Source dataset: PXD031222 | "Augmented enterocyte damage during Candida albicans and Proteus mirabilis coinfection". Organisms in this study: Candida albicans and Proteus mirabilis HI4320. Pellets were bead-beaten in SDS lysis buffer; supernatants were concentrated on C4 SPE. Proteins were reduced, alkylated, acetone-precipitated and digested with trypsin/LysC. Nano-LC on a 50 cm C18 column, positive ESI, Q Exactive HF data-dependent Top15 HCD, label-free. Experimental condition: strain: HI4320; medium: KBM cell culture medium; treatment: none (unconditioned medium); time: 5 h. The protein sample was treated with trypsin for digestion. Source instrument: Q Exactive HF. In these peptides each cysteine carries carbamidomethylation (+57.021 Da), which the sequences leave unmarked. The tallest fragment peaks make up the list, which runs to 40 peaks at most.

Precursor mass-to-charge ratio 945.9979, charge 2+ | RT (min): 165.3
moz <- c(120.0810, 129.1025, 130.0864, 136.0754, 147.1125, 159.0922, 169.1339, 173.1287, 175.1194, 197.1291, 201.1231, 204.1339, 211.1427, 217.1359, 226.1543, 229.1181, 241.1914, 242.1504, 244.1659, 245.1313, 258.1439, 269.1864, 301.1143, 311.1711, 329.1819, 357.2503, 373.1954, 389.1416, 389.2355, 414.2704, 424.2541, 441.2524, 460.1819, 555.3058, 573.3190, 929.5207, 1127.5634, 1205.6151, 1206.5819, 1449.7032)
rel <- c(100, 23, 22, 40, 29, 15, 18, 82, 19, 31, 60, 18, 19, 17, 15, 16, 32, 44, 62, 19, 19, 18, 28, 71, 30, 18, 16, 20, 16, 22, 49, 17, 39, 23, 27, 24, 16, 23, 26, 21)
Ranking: {"SIAGLMITTEAMVTDLPK": "90%"}
Calculated mass: 1889.9842 Da
Precursor neutral mass: 1889.981 Da
Specificity: one end was not made by the enzyme
Stretches of unproven order: S1-I2, A3-G4, L5-I7, T8-V13, T14-D15
Fragment ions: y1-H2O+ 129.1025 | y1-NH3+ 130.0864 | y1+ 147.1125 | a2+ 173.1287 | b2+ 201.1231 | internal LP 211.1427 | internal LM-CO 217.1359 | y2-H2O+ 226.1543 | internal DL 229.1181 | internal IAG 242.1504 | y2+ 244.1659 | internal LM 245.1313 | b4-H2O+ 311.1711 | b4+ 329.1819 | y3+ 357.2503 | b5-H2O+ 424.2541 | y5+ 573.3190 | y11+ 1205.6151